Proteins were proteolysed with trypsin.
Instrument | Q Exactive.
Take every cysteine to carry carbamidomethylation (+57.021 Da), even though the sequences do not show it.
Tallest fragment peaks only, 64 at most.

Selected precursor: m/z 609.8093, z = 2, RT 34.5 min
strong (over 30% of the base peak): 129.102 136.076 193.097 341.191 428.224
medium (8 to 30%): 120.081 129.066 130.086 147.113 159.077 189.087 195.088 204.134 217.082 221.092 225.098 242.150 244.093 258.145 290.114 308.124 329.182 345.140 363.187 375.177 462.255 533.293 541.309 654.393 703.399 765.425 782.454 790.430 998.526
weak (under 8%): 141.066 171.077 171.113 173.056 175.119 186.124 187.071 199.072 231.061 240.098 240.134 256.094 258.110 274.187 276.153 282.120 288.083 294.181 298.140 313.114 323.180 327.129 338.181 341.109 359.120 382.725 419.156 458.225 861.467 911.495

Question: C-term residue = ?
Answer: Lysine, symbol K.

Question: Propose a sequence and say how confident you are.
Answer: GYSEQILSHGK 0.99

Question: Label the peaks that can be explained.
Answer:
129.102,y1-H2O
130.086,y1-NH3
136.076,Y immonium
147.113,y1
186.124,y2-H2O
189.087,SE-CO internal
193.097,a2
195.088,HG internal
199.072,SE-H2O internal
204.134,y2
217.082,SE internal
221.092,b2
225.098,SH internal
240.098,EQ-H2O internal
242.150,QI internal
258.110,EQ internal
282.120,SHG internal
290.114,b3-H2O
308.124,b3
323.180,y3-H2O
327.129,SEQ-H2O internal
338.181,LSH internal
341.191,y3
345.140,SEQ internal
382.725,y7-H2O^2
419.156,b4-H2O
428.224,y4
458.225,SEQI internal
541.309,y5
654.393,y6
765.425,y7-NH3
782.454,y7
911.495,y8
998.526,y9
Looks chimeric with: AGDDASGLAVSEK (2+), giving b2 129.066, b3 244.093, y2 276.153, b4 359.120, y3 363.187, y4 462.255, y5 533.293, y7 703.399, y8 790.430, y9 861.467